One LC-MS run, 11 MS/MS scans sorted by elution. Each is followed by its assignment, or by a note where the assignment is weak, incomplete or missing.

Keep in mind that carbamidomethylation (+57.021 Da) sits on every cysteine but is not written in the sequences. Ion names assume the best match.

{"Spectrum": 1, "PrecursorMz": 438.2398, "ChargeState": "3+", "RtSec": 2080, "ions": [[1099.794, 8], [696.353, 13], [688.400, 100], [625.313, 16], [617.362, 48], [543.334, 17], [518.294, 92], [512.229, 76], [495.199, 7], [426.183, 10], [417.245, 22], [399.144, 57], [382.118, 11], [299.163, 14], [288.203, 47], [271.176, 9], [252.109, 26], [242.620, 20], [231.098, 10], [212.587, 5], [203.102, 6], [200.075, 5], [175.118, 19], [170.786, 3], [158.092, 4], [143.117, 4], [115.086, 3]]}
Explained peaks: 175.118 y1, 288.203 y2, 417.245 y3, 518.294 y4, 617.362 y5, 688.400 y6, 252.109 b2, 399.144 b3, 200.075 b3(2+), 512.229 b4, 625.313 b5, 696.353 b6, 158.092 y1-NH3, 271.176 y2-NH3, 382.118 b3-NH3, 495.199 b4-NH3, 203.102 TE-CO internal, 231.098 TE internal
Plausible peptides:
1) NHM(ox)LIAVTELR: firm
Modifications: oxidation on M3
Error: +0.5 ppm
Cleavages seen: 9 of 10

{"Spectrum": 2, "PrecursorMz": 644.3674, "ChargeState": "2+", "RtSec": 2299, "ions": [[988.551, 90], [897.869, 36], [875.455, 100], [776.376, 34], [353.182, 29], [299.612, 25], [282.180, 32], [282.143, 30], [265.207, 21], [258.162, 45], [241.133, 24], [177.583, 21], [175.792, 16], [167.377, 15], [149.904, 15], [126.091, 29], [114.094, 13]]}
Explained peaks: 776.376 y7, 875.455 y8, 988.551 y9, 282.180 b3-H2O
Plausible peptides:
1) VSIIVQTAETAR: good
Modifications: none
Error: +0.6 ppm
Cleavages seen: 3 of 11

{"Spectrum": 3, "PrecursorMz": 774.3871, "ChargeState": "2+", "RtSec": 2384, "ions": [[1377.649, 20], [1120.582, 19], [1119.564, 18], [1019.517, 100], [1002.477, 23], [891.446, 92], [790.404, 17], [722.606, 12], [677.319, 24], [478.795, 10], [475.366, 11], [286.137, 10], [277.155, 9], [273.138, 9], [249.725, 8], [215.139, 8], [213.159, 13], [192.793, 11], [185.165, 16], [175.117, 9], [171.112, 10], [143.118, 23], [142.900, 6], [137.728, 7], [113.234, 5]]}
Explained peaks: 175.117 y1, 677.319 y6, 790.404 y7, 891.446 y8, 1019.517 y9, 1377.649 y13, 171.112 b2, 1002.477 y9-NH3, 143.118 a2, 215.139 TL internal, 286.137 IGD internal
Plausible peptides:
1) GIGDSVQTLNSSVDR: good
Modifications: none
Error: +0.6 ppm
Cleavages seen: 6 of 14

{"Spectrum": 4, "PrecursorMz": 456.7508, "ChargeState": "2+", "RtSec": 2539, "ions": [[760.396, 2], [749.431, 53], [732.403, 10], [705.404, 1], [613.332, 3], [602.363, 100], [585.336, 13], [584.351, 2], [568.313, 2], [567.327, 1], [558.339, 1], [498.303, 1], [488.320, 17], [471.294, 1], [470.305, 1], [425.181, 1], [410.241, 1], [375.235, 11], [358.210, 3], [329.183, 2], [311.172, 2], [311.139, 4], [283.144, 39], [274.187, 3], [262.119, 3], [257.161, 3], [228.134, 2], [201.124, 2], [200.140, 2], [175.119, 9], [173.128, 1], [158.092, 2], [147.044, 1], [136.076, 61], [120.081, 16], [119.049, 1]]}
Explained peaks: 175.119 y1, 274.187 y2, 375.235 y3, 488.320 y4, 602.363 y5, 749.431 y6, 311.139 b2, 425.181 b3, 158.092 y1-NH3, 257.161 y2-NH3, 358.210 y3-NH3, 470.305 y4-H2O, 471.294 y4-NH3, 584.351 y5-H2O, 585.336 y5-NH3, 732.403 y6-NH3, 283.144 a2, 173.128 TV-CO internal, 200.140 NL-CO internal, 201.124 TV internal, 228.134 NL internal, 262.119 FN internal, 311.172 NLT-H2O internal, 329.183 NLT internal, 120.081 imm(F), 136.076 imm(Y)
Plausible peptides:
1) YFNLTVR: firm
Modifications: none
Error: +0.6 ppm
Cleavages seen: 6 of 6

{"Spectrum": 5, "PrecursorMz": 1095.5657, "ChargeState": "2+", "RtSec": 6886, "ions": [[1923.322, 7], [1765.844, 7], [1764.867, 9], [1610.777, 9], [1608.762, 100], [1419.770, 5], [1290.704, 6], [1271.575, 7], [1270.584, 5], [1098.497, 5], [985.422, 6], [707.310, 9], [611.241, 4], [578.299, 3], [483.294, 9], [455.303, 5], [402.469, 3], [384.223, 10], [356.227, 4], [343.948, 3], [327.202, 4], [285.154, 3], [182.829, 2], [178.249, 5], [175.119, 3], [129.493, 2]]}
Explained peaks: 175.119 y1, 707.310 y6, 985.422 y8, 1098.497 y9, 1270.584 y11, 1608.762 y14, 1764.867 y16, 327.202 b4, 483.294 b6
Plausible peptides:
1) VVAGVGVPQITAIYDCATEAR: good
Modifications: only the fixed ones
Error: +0.8 ppm
Cleavages seen: 9 of 20

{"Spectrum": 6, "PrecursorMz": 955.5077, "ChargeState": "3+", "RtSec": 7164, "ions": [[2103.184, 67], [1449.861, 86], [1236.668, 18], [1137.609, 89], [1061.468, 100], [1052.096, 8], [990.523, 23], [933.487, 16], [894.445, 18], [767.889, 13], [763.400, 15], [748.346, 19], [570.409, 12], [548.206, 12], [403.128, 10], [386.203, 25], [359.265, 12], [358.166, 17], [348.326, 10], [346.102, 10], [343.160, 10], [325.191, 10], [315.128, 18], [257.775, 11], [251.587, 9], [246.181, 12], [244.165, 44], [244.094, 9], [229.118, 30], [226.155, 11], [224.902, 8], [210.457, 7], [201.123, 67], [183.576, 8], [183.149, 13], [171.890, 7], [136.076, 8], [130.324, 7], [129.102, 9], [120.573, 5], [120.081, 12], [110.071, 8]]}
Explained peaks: 246.181 y2, 359.265 y3, 1449.861 y13, 2103.184 y20, 1052.096 y20(2+), 229.118 b2, 358.166 b3, 129.102 y1-H2O, 201.123 a2, 343.160 LDN internal, 110.071 imm(H)
Plausible peptides:
1) DLESM(ox)GISVVSGSHPLTLLDNNPIIVK: tentative
Likely co-fragmented peptide: AADGVNFVFGGIQYIDPK, 2+, precursor 955.99. Ions: 244.165 y2, 315.128 b4, 763.400 y6, 990.523 y9, 1236.668 y11

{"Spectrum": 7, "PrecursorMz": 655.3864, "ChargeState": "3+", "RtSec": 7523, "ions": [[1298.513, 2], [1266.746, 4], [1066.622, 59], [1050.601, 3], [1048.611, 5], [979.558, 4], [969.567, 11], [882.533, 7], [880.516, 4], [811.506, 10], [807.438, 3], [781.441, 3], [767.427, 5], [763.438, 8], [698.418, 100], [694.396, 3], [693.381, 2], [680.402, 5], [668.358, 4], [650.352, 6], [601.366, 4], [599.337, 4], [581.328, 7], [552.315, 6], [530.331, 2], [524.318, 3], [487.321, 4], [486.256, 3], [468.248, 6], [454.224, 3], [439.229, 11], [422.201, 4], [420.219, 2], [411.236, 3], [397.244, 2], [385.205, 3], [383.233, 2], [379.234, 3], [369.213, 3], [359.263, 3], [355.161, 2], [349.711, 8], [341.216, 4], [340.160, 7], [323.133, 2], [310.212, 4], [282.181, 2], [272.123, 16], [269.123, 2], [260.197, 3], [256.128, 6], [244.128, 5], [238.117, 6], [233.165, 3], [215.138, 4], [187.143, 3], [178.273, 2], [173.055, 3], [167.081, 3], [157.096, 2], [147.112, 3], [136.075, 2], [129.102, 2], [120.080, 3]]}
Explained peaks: 147.112 y1, 260.197 y2, 359.263 y3, 487.321 y5, 601.366 y6, 349.711 y7(2+), 811.506 y8, 882.533 y9, 969.567 y10, 1066.622 y11, 173.055 b2, 272.123 b3, 385.205 b4, 486.256 b5, 599.337 b6, 129.102 y1-H2O, 1048.611 y11-H2O, 468.248 b5-H2O, 581.328 b6-H2O, 680.402 b7-H2O, 767.427 b8-H2O, 880.516 b9-H2O, 244.128 a3, 157.096 GV internal, 187.143 LT-CO internal, 215.138 LT internal, 238.117 PSA-H2O internal, 256.128 PSA internal, 269.123 PNG internal, 282.181 AIP internal, 340.160 PNGA internal, 341.216 GAVI internal, 369.213 LPSA internal, 397.244 VSLP internal, 439.229 PNGAV internal, 552.315 PNGAVI internal
Plausible peptides:
1) DGVLTLVSLPSAIPNGAVIK: firm
Modifications: none
Error: +1.0 ppm
Cleavages seen: 15 of 19

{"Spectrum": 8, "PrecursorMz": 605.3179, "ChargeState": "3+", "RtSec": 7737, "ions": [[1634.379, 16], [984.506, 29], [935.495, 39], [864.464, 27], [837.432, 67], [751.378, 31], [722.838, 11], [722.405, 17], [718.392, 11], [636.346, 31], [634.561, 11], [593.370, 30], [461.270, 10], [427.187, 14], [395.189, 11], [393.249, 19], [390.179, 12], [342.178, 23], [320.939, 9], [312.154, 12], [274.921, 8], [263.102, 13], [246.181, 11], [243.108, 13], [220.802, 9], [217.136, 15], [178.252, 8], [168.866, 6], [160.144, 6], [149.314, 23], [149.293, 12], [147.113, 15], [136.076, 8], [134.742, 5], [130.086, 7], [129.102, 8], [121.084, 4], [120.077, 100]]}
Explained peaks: 147.113 y1, 246.181 y2, 393.249 y3, 593.370 y5, 722.405 y6, 837.432 y7, 984.506 y8, 342.178 b3, 129.102 y1-H2O, 130.086 y1-NH3, 390.179 NQF internal
Plausible peptides:
1) VNQFLDLFDESLFVK: firm
Modifications: none
Error: +1.1 ppm
Cleavages seen: 8 of 14

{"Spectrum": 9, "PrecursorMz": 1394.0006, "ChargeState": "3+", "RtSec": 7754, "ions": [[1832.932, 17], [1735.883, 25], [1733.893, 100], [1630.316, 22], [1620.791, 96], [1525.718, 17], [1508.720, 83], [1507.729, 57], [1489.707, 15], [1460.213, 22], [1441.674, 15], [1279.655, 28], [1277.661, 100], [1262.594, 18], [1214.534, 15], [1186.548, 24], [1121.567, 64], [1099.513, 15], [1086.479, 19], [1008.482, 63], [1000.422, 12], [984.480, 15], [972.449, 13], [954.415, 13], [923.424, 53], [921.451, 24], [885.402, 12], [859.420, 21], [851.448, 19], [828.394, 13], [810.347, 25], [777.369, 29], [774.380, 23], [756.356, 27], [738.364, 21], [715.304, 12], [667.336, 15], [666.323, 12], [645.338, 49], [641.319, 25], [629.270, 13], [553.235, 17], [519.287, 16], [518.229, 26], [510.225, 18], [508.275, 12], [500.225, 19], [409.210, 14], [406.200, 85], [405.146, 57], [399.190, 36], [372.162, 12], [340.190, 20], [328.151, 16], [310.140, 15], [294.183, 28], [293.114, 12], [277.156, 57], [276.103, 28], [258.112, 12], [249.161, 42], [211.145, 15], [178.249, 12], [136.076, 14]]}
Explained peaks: 294.183 y2, 409.210 y3, 508.275 y4, 645.338 y5, 774.380 y6, 921.451 y7, 1008.482 y8, 1121.567 y9, 1277.661 y11, 1507.729 y13, 1620.791 y14, 1733.893 y15, 1832.932 y16, 277.156 b2, 406.200 b3, 519.287 b4, 666.323 b5, 923.424 b7, 1262.594 b10, 1489.707 y13-H2O, 859.420 b7-CH4SO, 249.161 a2, 211.145 PI internal, 258.112 QE internal, 276.103 M(ox)Q internal, 293.114 YE internal, 310.140 EPT-H2O internal, 328.151 EPT internal, 340.190 EPI internal, 399.190 PTEA internal, 405.146 M(ox)QE internal, 518.229 EIM(ox)Q internal, 553.235 YEIM(ox) internal, 641.319 PTEALE internal, 667.336 PIEPTE internal, 136.076 imm(Y), 1508.720 y13 isotope
Plausible peptides:
1) IYEIM(ox)QEPIEPTEALEDSENVLIDDGVLSFEHVDFK: firm
Modifications: oxidation on M5
Error: +0.7 ppm
Cleavages seen: 19 of 35

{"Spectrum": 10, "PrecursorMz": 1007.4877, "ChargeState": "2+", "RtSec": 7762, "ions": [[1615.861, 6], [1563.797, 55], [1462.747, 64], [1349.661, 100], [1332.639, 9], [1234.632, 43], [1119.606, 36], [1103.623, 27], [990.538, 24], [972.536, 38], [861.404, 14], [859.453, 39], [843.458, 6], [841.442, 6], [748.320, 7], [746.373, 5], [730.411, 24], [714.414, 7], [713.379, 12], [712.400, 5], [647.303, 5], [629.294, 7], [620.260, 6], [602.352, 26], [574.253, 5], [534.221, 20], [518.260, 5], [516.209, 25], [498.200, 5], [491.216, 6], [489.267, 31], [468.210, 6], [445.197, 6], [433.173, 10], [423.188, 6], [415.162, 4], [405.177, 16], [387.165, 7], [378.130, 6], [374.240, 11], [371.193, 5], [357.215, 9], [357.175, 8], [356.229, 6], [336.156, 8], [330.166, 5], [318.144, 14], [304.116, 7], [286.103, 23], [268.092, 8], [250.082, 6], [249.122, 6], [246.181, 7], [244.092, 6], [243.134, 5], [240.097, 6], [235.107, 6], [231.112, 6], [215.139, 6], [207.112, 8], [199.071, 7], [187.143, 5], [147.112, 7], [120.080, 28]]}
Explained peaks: 147.112 y1, 246.181 y2, 374.240 y3, 489.267 y4, 602.352 y5, 730.411 y6, 859.453 y7, 972.536 y8, 1119.606 y9, 1234.632 y10, 1349.661 y11, 1462.747 y12, 1563.797 y13, 304.116 b3, 356.229 y3-H2O, 357.215 y3-NH3, 712.400 y6-H2O, 713.379 y6-NH3, 841.442 y7-H2O, 1332.639 y11-NH3, 199.071 b2-H2O, 286.103 b3-H2O, 433.173 b4-H2O, 534.221 b5-H2O, 647.303 b6-H2O, 187.143 TL-CO internal, 207.112 SF-CO internal, 215.139 TL internal, 231.112 FT-H2O internal, 235.107 SF internal, 243.134 LE internal, 244.092 DQ internal, 249.122 FT internal, 318.144 SFT-H2O internal, 330.166 TLD internal, 336.156 SFT internal, 357.175 QLD internal, 371.193 LEQ internal, 378.130 DDF internal, 423.188 SSFT internal, 445.197 TLDD internal, 491.216 LDDF internal, 518.260 FLEQ internal, 120.080 imm(F)
Plausible peptides:
1) ESSFTLDDFLEQLDQVK: firm
Modifications: none
Error: +1.5 ppm
Cleavages seen: 14 of 16

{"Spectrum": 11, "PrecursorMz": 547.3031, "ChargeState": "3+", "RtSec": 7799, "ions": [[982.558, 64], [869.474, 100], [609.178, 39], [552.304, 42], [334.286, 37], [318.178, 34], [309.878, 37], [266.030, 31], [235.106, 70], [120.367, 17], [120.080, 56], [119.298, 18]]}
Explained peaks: 552.304 y4, 869.474 y7, 982.558 y8, 318.178 IGF internal, 120.080 imm(F)
Plausible peptides:
1) SSAIEAVIGFLYLEK: tentative

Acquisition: Organism(s): Staphylococcus aureus. 100 µg protein reduced (DTT), alkylated (iodoacetamide), trypsin digested, C18 cleaned; 500 ng on 50 cm PepMap C18 nanoLC, 155 min gradient; Orbitrap Fusion Lumos DDA, HCD, MS1 120k, MS2 30k. Digestion was done with trypsin. MS/MS acquired on Orbitrap Fusion Lumos.